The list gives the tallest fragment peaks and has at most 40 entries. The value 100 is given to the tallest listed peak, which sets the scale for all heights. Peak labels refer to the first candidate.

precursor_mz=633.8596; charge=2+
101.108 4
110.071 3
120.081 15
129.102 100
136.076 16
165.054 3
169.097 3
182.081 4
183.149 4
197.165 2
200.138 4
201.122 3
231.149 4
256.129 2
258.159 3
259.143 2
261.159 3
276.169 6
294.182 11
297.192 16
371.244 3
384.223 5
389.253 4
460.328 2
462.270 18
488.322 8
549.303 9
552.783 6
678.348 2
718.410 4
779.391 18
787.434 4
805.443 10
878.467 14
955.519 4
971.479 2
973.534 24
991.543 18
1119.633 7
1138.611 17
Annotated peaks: 294.18 is y2 | 462.27 is y4 | 549.30 is y5 | 678.35 is y6 | 779.39 is y7 | 878.47 is y8 | 991.54 is y9 | 1138.61 is y10 | 276.17 is b2 | 389.25 is b3 | 488.32 is b4 | 718.41 is b6 | 805.44 is b7 | 973.53 is b9 | 258.16 is b2-H2O | 259.14 is b2-NH3 | 371.24 is b3-H2O | 787.43 is b7-H2O | 955.52 is b9-H2O | 101.11 is a1 | 460.33 is a4 | 169.10 is int. PA | 200.14 is int. AK | 201.12 is int. VT | 256.13 is int. SPA | 261.16 is int. FL | 297.19 is int. PAK | 384.22 is int. SPAK | 120.08 is Imm-F
Candidates, best first:
  KFLVTESPAKF: 99%
PTMs: none; Intensity explained: 61%; Bond coverage: 8 of 10; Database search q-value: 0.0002; From protein: Ras association domain-containing protein 3 (RASSF3, Q86WH2); Protein positions: 131-141; Taxon: Homo sapiens; Precursor neutral mass: 1265.705 Da

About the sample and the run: Sampled organism(s): Homo sapiens. Sample conditions: extract: MHC class I immunoprecipitated peptides. Peptides analyzed as is, no protease digest. Instrument for these spectra: orbitrap.